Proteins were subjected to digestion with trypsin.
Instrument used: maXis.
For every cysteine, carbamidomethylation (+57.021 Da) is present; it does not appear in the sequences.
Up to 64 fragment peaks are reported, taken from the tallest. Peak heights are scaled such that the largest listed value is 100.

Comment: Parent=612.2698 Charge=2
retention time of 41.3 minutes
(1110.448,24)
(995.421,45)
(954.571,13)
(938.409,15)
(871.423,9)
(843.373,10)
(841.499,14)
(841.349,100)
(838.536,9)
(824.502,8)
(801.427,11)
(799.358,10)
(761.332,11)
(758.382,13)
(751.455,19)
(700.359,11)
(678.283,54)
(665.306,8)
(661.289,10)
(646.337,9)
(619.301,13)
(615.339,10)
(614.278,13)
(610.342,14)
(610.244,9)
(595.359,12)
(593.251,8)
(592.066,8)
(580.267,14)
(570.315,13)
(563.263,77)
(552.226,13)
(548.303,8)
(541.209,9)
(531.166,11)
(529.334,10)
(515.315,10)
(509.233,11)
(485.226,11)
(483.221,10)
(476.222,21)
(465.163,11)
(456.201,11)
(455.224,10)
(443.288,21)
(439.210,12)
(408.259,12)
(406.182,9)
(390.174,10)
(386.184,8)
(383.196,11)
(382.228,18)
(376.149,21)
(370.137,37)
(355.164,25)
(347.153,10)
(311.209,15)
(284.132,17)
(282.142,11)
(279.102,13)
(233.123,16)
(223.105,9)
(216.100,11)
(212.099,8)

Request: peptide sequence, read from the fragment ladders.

The precursor, m/z 612.2698 with charge state 2+, has neutral mass 1222.525 Da.

y ions, from the C-terminus, starting at water plus a proton (19.018):
y(n) 476.222: +457.204 = a gap, left open
y(n) 563.263: +87.041 = S
y(n) 678.283: +115.020 = D
y(n) 841.349: +163.066 = Y
y(n) 938.409: +97.060 = P
y(n) 995.421: +57.012 = G
y(n) 1110.448: +115.027 = D
From the last y ion to the whole peptide (MH+): 113.08 = L/I

b ladder as read from the N-terminus, with a proton (1.007) as the base:
b(n) 383.196: +382.189 = a gap, left open
b(n) 661.289: +278.093 = a gap that may be D + Y, or F + M, or M + M(+15.99) (this step gives no order)

That gives LDGPYDS[gap 457.204]; these steps do not settle the rest. L is written for L/I.

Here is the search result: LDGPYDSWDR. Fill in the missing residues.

The gap of 457.204 is WDR, calculated 457.207.
Calculated mass 1222.525 Da; observed 1222.525 Da.

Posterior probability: 99%
Annotation: 376.149 PYD internal, 383.196 b4, 476.222 y3, 563.263 y4, 661.289 b6, 678.283 y5, 841.349 y6, 938.409 y7, 995.421 y8, 1110.448 y9